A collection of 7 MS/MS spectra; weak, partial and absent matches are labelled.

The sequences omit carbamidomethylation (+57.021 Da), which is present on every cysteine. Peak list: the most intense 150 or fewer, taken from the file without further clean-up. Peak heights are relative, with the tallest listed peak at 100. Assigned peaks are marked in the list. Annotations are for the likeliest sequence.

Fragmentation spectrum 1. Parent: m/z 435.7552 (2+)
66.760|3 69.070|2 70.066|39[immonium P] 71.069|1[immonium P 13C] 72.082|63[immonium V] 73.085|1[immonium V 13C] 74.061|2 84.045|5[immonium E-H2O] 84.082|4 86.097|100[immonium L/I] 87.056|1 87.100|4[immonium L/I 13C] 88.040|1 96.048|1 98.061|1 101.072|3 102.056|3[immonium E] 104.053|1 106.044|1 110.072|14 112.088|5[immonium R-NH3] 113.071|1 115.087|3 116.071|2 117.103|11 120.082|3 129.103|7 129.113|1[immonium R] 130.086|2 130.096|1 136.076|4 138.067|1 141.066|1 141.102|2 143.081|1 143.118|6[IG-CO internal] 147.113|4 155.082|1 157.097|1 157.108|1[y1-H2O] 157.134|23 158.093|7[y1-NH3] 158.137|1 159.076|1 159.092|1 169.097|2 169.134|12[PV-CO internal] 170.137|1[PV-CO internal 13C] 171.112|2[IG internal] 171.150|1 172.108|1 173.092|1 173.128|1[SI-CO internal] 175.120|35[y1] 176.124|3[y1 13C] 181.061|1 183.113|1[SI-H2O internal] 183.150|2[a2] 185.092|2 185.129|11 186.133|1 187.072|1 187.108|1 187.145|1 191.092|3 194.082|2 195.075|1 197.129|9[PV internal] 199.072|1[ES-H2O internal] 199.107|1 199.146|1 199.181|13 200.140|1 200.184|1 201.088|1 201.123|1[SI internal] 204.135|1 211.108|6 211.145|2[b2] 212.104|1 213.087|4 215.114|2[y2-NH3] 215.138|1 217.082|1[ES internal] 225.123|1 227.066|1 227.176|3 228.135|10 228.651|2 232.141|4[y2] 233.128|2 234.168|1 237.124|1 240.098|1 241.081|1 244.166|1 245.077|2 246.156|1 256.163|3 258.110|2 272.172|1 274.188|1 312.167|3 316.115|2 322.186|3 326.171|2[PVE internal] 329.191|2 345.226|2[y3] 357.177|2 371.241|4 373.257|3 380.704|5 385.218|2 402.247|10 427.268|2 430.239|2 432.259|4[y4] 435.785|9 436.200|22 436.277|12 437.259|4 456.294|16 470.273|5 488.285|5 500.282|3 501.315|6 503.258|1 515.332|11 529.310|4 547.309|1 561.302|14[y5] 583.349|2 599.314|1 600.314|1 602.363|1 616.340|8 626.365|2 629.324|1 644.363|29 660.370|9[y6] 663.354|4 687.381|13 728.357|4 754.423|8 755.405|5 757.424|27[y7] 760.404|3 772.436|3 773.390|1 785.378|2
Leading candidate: IPVESIGR, probability 95%
Modified residues: none

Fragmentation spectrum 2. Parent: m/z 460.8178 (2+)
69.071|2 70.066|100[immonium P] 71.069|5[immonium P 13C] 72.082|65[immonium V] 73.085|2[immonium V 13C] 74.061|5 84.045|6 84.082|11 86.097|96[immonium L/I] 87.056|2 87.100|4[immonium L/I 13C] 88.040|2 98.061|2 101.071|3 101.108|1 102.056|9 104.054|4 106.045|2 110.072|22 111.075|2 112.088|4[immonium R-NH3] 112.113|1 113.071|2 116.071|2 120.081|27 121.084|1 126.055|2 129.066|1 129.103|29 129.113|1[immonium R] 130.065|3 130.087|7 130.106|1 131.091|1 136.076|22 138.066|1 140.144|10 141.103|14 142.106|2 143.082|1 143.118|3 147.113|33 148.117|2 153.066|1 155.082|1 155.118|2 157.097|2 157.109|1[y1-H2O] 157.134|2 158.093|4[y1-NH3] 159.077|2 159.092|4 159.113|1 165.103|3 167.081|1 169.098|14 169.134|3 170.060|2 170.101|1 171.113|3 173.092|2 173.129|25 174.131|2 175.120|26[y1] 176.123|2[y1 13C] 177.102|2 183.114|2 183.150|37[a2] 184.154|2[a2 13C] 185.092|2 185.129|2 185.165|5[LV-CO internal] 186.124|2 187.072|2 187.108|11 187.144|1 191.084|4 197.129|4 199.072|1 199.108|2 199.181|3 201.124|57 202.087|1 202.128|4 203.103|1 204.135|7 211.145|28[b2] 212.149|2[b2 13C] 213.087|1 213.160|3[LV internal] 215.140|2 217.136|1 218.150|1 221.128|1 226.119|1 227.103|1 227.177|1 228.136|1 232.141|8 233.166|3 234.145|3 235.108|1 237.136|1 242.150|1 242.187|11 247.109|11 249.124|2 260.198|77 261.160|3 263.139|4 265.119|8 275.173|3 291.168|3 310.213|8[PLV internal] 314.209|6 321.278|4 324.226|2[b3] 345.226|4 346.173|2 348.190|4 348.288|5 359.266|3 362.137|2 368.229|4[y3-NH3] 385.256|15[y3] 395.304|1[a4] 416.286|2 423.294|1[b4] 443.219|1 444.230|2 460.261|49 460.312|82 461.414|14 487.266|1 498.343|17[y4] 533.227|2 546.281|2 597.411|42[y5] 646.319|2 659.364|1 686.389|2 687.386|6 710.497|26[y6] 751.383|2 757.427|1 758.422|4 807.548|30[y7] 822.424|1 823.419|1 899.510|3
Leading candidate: IPLVIPLR, probability 85%
Modified residues: none

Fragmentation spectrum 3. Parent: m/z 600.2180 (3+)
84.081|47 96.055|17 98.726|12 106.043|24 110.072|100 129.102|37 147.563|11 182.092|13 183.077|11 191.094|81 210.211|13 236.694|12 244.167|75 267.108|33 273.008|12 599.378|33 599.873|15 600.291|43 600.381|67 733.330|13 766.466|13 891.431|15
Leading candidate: not identified

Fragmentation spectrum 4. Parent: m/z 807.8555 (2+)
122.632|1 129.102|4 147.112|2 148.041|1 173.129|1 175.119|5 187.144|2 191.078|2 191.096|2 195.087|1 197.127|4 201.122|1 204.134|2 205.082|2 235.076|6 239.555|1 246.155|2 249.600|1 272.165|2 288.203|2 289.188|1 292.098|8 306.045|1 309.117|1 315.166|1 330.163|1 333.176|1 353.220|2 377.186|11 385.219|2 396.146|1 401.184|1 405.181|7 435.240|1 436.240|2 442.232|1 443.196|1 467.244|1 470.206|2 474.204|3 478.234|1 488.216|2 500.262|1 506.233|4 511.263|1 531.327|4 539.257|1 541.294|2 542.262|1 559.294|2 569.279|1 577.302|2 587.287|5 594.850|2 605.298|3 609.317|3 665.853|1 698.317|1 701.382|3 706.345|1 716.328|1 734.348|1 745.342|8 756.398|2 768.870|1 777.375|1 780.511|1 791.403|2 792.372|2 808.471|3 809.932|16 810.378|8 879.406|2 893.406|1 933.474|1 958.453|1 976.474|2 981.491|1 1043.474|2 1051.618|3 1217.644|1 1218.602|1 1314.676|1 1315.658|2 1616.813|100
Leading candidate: not identified

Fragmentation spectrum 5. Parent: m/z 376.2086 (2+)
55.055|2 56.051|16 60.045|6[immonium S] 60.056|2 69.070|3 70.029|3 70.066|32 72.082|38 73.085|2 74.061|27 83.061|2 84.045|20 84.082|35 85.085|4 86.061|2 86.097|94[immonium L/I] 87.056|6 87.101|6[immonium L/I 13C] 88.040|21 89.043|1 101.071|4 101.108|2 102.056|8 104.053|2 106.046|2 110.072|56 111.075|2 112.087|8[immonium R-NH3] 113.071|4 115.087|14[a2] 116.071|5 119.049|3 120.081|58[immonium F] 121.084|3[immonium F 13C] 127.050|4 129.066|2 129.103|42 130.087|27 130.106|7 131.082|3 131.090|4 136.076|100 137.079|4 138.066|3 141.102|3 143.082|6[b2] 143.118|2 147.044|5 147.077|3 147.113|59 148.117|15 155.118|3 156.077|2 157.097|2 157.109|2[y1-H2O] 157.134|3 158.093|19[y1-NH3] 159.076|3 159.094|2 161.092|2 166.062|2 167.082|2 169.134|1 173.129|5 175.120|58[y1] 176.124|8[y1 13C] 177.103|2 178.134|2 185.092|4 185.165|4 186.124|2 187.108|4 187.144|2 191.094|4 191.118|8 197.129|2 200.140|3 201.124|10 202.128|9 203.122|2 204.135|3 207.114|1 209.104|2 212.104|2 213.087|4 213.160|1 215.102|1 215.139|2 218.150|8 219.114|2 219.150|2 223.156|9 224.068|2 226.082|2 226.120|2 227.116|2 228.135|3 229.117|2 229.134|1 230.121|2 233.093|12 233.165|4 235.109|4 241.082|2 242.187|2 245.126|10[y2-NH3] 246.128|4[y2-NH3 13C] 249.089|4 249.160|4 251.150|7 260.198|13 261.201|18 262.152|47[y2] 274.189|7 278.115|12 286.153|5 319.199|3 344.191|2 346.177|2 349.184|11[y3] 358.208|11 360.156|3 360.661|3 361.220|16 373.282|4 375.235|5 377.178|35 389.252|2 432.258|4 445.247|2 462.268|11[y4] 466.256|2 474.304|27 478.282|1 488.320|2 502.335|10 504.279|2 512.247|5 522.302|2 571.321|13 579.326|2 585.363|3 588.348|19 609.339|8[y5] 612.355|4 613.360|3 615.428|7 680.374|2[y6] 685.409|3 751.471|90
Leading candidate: AAFLSSR, probability 60%

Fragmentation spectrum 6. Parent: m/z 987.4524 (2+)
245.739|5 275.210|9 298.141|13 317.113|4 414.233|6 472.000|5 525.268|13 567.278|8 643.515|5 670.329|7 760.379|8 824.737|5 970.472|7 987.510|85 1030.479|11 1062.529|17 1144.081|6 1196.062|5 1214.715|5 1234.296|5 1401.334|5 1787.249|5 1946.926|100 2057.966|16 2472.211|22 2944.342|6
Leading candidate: unidentified

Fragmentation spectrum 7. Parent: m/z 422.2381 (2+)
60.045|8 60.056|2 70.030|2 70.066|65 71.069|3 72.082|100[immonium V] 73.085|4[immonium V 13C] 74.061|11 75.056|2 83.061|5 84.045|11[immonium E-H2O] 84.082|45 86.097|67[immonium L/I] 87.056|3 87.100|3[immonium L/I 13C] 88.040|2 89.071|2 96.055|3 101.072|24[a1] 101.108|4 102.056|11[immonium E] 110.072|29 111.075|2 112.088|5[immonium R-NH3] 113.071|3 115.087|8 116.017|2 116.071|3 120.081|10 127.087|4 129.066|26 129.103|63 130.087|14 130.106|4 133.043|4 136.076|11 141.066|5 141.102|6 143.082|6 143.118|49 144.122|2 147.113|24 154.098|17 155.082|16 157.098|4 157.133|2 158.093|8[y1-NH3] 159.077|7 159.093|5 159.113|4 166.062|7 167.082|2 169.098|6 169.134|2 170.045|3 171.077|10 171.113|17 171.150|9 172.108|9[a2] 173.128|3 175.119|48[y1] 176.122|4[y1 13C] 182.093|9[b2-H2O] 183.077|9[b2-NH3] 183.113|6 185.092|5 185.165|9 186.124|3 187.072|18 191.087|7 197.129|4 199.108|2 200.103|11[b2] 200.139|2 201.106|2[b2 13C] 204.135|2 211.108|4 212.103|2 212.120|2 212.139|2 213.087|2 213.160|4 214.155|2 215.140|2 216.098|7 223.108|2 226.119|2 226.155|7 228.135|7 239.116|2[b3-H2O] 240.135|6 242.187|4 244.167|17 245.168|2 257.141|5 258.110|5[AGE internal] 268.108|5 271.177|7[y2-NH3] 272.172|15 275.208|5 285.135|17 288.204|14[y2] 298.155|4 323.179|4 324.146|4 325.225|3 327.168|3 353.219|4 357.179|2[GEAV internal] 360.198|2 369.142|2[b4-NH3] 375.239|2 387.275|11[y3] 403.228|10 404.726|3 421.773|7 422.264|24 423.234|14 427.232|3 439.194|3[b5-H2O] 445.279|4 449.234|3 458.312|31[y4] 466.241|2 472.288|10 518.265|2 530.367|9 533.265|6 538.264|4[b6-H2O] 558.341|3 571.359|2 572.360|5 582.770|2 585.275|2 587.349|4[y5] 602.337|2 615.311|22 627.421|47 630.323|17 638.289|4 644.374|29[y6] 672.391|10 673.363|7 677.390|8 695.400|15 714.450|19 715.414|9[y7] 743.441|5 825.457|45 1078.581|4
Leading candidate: QAGEAVLR, probability 98%
Modified residues: none

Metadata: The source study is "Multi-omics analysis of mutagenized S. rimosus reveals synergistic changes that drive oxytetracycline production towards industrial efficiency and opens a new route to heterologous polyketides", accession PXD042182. The sample derives from Streptomyces rimosus subsp. rimosus. Peptides were generated by digestion with trypsin. Instrument: Q Exactive HF. Fragment m/z values are singly charged equivalents where a charge could be assigned, and as recorded otherwise.